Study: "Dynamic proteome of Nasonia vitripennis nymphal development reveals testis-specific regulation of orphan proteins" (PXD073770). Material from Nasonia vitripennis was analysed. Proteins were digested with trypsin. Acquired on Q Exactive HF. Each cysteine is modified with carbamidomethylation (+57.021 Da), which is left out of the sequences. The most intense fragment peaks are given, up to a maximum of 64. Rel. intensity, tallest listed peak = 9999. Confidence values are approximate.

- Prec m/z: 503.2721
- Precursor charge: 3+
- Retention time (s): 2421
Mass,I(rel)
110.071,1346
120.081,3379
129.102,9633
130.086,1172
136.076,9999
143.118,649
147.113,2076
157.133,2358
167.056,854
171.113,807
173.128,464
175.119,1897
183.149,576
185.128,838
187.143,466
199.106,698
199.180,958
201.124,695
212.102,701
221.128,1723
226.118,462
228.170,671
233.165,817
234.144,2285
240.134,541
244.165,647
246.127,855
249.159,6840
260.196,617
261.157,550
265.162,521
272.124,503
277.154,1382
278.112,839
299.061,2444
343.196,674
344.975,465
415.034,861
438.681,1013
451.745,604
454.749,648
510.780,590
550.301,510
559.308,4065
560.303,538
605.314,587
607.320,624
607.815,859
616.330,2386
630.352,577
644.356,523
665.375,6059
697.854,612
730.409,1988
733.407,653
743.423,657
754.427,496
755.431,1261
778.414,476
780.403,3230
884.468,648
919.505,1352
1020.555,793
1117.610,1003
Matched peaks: 129.102 y(1)-H2O | 130.086 y(1)-NH3 | 136.076 imm Y | 147.113 y(1) | 234.144 y(2) | 249.159 a(2) | 277.154 b(2) | 451.745 y(8)-NH3²⁺ | 510.780 y(9)²⁺ | 550.301 y(10)-H2O²⁺ | 559.308 y(10)²⁺ | 605.314 y(5) | 607.320 y(11)-H2O²⁺ | 607.815 y(11)-NH3²⁺ | 616.330 y(11)²⁺ | 697.854 y(12)²⁺ | 733.407 y(6) | 919.505 y(8) | 1020.555 y(9) | 1117.610 y(10)
Potential peptides:
1. LYNPTSVKELESK (firm, 99%)
Error: +1.0 ppm
Bond coverage: 9 of 12
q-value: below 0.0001
Taxon: Nasonia vitripennis
Residues the ladder does not order: S6-V7, E9-E11